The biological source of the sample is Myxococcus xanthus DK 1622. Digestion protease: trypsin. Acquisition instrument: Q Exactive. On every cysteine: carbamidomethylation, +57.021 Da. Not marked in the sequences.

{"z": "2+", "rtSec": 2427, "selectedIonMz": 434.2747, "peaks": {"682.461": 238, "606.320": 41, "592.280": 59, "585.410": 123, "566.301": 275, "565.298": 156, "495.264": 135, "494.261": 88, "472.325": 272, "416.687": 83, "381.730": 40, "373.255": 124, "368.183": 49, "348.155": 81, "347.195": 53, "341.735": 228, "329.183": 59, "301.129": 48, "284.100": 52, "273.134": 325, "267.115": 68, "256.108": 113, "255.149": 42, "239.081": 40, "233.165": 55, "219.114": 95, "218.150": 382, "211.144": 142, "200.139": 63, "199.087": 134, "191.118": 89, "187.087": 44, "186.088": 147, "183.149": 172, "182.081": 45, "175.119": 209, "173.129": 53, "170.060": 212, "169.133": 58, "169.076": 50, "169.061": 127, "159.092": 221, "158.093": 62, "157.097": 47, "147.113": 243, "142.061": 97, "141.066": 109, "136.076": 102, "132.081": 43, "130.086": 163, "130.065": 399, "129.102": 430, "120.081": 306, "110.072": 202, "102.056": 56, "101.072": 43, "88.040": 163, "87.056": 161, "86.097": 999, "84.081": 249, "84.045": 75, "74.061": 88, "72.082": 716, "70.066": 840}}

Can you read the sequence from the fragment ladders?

The precursor at m/z 434.2747, charge 2+, has a neutral mass of 866.535 Da.

y series from the C-terminal end, starting value H2O + H+ (19.018):
y1 175.119: +156.101 = R
y3 373.255: +198.136 = a gap consistent with V + V
y4 472.325: +99.070 = V
y5 585.410: +113.085 = L/I
y6 682.461: +97.051 = P
What is left from the last y ion to MH+: 185.08 = a gap (could be A + N, or G + Q, in either order)

These singly charged ions give only part of the sequence: [185.08]PLV[198.136]R. L stands for leucine or isoleucine, which have the same mass.

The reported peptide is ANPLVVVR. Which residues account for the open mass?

The gap of 185.08 is AN, calculated 185.080.
The gap of 198.136 is VV, calculated 198.137.
Total: 866.534 Da calculated, 866.535 Da from the precursor.

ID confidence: near certain
Annotated peaks:
175.119  y1
373.255  y3
472.325  y4
585.410  y5
682.461  y6
341.735  y6++
186.088  b2
169.061  b2-NH3
158.093  a2
255.149  a3
70.066  P immonium
72.082  V immonium
86.097  L/I immonium
87.056  N immonium